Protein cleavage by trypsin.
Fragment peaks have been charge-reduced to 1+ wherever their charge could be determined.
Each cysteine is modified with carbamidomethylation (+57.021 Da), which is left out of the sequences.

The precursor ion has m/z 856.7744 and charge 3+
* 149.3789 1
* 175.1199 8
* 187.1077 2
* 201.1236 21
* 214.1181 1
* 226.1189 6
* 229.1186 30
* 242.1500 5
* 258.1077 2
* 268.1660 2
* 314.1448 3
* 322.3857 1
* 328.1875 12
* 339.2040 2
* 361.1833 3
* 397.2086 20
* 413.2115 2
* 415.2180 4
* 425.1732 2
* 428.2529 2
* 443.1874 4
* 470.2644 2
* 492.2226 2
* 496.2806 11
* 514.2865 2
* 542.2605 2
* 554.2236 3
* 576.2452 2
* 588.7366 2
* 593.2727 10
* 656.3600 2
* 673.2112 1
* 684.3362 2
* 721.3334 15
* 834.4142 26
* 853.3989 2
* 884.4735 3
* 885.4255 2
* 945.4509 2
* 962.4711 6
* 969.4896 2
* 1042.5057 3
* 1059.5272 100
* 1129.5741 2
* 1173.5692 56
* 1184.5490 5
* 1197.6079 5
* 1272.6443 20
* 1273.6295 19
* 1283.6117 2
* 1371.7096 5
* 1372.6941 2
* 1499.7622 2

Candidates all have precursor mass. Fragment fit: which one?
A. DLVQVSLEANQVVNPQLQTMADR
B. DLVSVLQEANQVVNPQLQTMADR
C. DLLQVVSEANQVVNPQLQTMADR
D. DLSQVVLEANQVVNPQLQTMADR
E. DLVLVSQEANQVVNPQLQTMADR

B
Series b and y, matched ions: 16 for A, 18 for B, 16 for C, 15 for D and 16 for E.

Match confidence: 99%
Identified fragments: 175.1199 (y1), 187.1077 (internal VS), 201.1236 (a2), 214.1181 (internal VN), 226.1189 (internal PQ), 229.1186 (b2), 242.1500 (internal LQ), 258.1077 (internal QE), 314.1448 (internal ANQ), 328.1875 (b3), 339.2040 (internal PQL), 361.1833 (y3), 397.2086 (b4-H2O), 413.2115 (internal ANQV), 415.2180 (b4), 428.2529 (internal SVLQ), 443.1874 (internal QEAN), 470.2644 (internal VLQE), 492.2226 (y4), 496.2806 (b5-H2O), 514.2865 (b5), 576.2452 (y5-NH3), 593.2727 (y5), 721.3334 (y6), 834.4142 (y7), 884.4735 (b8), 945.4509 (y8-NH3), 962.4711 (y8), 1042.5057 (y9-NH3), 1059.5272 (y9), 1173.5692 (y10), 1197.6079 (b11), 1272.6443 (y11), 1371.7096 (y12), 1499.7622 (y13)